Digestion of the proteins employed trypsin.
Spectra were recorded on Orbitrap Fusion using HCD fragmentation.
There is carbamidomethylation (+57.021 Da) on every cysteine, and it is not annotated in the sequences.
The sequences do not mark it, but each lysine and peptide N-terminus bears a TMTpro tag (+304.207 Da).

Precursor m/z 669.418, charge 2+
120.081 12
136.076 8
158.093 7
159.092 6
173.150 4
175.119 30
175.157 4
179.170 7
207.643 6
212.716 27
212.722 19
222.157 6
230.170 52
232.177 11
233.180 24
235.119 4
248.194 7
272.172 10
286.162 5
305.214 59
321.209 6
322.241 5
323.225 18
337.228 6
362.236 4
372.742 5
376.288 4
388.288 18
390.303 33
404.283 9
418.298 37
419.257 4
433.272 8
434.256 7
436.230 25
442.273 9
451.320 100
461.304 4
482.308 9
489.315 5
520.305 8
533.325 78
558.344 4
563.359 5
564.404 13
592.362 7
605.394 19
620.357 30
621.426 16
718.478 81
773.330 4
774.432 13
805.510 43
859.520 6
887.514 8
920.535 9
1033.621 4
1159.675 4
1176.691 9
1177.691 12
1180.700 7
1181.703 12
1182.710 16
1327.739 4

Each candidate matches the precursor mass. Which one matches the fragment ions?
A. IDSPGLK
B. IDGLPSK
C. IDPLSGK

A, IDSPGLK. For the b and y ions, the match counts are 11 for A, 6 for B and 6 for C.

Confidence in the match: near certain, 99%
Ion assignments:
  305.214 intact tag
  390.303 a1
  418.298 b1
  451.320 y1
  533.325 b2
  564.404 y2
  592.362 a3
  620.357 b3
  621.426 y3
  718.478 y4
  774.432 b5
  805.510 y5
  859.520 a6
  887.514 b6
  920.535 y6